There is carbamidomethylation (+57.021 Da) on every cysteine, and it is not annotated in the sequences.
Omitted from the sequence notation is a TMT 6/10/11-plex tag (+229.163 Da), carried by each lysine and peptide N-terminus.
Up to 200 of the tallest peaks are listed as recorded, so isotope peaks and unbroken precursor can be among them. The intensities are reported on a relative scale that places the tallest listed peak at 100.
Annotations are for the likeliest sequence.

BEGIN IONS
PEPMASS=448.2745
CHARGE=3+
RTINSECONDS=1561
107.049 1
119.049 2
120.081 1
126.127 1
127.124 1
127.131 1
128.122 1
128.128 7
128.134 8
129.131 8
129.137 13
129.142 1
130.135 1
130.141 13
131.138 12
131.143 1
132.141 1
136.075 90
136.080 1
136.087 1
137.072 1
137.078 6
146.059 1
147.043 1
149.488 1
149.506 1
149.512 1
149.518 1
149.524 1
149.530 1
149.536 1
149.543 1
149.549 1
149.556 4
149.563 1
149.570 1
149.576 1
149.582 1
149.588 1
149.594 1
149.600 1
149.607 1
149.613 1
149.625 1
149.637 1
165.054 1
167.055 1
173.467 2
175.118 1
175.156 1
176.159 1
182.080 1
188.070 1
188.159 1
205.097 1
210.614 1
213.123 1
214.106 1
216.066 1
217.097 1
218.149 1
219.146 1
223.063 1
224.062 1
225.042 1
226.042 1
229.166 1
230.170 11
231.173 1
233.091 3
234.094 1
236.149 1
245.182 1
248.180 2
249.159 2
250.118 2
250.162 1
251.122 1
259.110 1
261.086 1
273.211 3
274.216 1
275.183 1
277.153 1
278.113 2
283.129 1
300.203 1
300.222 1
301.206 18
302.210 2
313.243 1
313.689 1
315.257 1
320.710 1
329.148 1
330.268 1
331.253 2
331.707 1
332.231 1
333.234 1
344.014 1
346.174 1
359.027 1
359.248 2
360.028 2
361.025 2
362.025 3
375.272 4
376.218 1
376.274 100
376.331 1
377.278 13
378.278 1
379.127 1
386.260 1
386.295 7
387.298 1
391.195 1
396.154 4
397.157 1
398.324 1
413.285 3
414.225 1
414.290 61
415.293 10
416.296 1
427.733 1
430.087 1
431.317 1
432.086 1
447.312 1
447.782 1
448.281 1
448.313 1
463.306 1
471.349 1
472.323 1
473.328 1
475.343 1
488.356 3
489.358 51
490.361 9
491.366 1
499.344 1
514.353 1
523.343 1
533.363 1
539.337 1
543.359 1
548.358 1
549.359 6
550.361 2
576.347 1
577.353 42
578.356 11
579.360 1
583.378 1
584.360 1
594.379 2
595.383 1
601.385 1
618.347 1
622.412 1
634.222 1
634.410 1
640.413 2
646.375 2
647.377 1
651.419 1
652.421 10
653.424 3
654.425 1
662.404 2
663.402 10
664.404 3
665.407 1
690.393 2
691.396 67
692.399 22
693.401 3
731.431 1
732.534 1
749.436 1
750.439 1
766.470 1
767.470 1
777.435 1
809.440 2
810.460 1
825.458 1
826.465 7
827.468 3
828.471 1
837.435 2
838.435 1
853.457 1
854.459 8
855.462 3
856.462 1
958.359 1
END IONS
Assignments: y1 = 376.274, y2 = 489.358, y2 2+ = 245.182, y3 = 652.421, y4 = 766.470, b1 = 301.206, b2 = 414.290, b3 = 577.353, b4 = 691.396, b5 = 854.459, y1-NH3 = 359.248, y2-H2O = 471.349, y3-H2O = 634.410, y4-NH3 = 749.436, b5-NH3 = 837.435, a1 = 273.211, a2 = 386.295, a3 = 549.359, a4 = 663.402, a5 = 826.465, LY-CO internal = 249.159, YN-CO internal = 250.118, LY internal = 277.153, YN internal = 278.113, LYN internal = 391.195, imm Y = 136.075, cleaved tag = 230.170, reporter ion = 126.127, reporter ion = 127.124, reporter ion = 127.131, reporter ion = 128.122, reporter ion = 128.128, reporter ion = 128.134, reporter ion = 129.131, reporter ion = 129.137, reporter ion = 129.142, reporter ion = 130.135, reporter ion = 130.141, reporter ion = 131.138, reporter ion = 131.143, reporter ion M+1 = 132.141, cleaved tag M+1 = 231.173, LY-CO internal M+1 = 250.162, YN-CO internal M+1 = 251.122, a1 M+1 = 274.216, b1 M+1 = 302.210, y1 M+1 = 377.278, y1 M+2 = 378.278, a2 M+1 = 387.298, b2 M+1 = 415.293, b2 M+2 = 416.296, y2 M+1 = 490.361, y2 M+2 = 491.366, a3 M+1 = 550.361, b3 M+1 = 578.356, b3 M+2 = 579.360, y3 M+1 = 653.424, y3 M+2 = 654.425, a4 M+1 = 664.404, a4 M+2 = 665.407, b4 M+1 = 692.399, b4 M+2 = 693.401, y4-NH3 M+1 = 750.439, y4 M+1 = 767.470, a5 M+1 = 827.468, a5 M+2 = 828.471, b5-NH3 M+1 = 838.435, b5 M+1 = 855.462, b5 M+2 = 856.462
Candidate: ALYNYLK [high, 99%]
Modifications: only the fixed ones
Molecular formula: C59[13C]8H105N11[15N]2O15
Calculated monoisotopic mass: 1341.8062 Da
Mass error: -3.4 ppm
Share of listed intensity explained: 86%
Backbone bonds with an ion: 6 of 6
Protein: Uncharacterized protein (CTHT_0011220, G0S0U0)
Organism: Chaetomium thermophilum

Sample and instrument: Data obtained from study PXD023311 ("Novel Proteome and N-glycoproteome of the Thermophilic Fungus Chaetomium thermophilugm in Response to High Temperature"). The biological material was derived from Thermochaetoides thermophila. Sample conditions: strain: CGMCC 3.17990; material: mycelium; medium: CCM medium; time: 3 days growth; temperature: 30, 50 and 55 °C mixed in one TMT set; fraction: 10. Peptides were produced with trypsin as the protease. The instrument in this experiment was Q Exactive Plus; ions were fragmented by HCD.